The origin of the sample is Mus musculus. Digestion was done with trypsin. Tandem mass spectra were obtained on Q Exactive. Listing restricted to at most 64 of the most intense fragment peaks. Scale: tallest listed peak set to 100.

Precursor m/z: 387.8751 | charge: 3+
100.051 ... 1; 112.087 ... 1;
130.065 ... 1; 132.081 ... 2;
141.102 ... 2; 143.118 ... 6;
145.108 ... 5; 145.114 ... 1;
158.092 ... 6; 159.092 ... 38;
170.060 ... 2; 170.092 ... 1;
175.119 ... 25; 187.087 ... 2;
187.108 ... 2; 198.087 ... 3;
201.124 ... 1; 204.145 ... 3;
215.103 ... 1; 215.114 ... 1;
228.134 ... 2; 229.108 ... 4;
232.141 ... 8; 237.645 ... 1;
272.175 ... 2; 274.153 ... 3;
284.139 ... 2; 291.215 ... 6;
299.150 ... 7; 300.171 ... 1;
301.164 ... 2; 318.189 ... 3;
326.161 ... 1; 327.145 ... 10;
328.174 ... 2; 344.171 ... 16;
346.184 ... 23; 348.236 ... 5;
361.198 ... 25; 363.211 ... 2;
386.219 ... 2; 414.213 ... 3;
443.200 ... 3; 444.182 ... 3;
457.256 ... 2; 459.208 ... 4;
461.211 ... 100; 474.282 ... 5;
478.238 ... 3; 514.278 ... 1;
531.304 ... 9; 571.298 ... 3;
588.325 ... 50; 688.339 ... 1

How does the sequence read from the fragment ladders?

The precursor m/z of 387.8751 at charge 3+ translates to a neutral mass of 1160.603 Da.

y series (read from the C-terminus; start 19.018, water plus a proton):
y1 175.119: +156.101 = R
y2 361.198: +186.079 = W
y3 474.282: +113.084 = L/I
y4 531.304: +57.022 = G
y5 588.325: +57.021 = G
Mass difference, last y ion to MH+: 573.29 = an open gap

From a start of one proton (1.007), the b ions read from the N-terminal end:
b1 232.141: +231.134 = S with the terminal +144.10
b2 346.184: +114.043 = N
b3 461.211: +115.027 = D
b ion 688.339: +227.128 = perhaps A + R, or L/I + N, or Q + V (order unknown)
From the last b ion to the whole peptide (MH+, less water): 455.26 = an open gap

Across the two ladders, b 461.211 to the complement of y 588.325: 113.08 = L/I

(itraq4)-SNDIGGLWR is the matched peptide, and its calculated mass is 1160.606 Da. The masses do not tell L from I, so that choice is not read from the ladders.

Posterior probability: 99%
Ion assignments:
mz,ion
175.12,y1
361.20,y2
474.28,y3
237.65,y3²⁺
531.30,y4
588.33,y5
232.14,b1
346.18,b2
461.21,b3
688.34,b6
158.09,y1-NH3
344.17,y2-NH3
457.26,y3-NH3
514.28,y4-NH3
571.30,y5-NH3
328.17,b2-H2O
443.20,b3-H2O
444.18,b3-NH3
204.15,a1
318.19,a2
228.13,IGG internal
272.18,LW-CO internal
300.17,LW internal
414.21,GGLW internal
112.09,Imm-R-NH3
159.09,Imm-W
145.11,intact tag